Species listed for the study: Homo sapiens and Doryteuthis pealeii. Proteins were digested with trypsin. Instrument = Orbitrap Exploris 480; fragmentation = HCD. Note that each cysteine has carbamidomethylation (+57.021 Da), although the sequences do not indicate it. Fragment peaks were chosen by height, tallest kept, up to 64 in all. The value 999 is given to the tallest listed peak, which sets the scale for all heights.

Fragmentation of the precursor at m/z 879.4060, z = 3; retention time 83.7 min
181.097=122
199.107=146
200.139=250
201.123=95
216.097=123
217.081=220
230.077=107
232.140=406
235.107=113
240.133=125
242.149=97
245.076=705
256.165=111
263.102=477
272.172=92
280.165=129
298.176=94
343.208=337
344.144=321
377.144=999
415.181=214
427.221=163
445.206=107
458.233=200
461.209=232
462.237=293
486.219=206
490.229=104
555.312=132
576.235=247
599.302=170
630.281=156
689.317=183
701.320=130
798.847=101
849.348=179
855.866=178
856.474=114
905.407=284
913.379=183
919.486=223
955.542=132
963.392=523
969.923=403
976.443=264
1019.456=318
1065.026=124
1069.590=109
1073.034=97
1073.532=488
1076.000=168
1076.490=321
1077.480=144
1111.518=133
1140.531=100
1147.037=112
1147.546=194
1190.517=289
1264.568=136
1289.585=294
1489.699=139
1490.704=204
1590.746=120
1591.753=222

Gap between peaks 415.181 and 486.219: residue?
The residue mass of alanine (A) is 71.037, which matches the gap of 71.038.

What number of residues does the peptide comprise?
Its length is 26 residues.

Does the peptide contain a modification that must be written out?
None to report.

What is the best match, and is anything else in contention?
1. DEVAALVIDNGSGMCKAGFAGDDAPR, 0.99

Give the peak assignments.
245.08: b2
969.92: y19²⁺
343.21: y3
344.14: b3
1019.46: y20²⁺
905.41: y9
976.44: y10
217.08: a2
415.18: b4
486.22: b5
458.23: y4
1147.55: y23²⁺ iso1
913.38: y18²⁺
855.87: y17²⁺
599.30: b6
1076.00: y21²⁺
630.28: y6
1264.57: y12
1111.52: y22²⁺
701.32: y7
1147.04: y23²⁺
256.17: int(AAL)
798.85: y16²⁺
242.15: int(VAA)
272.17: y2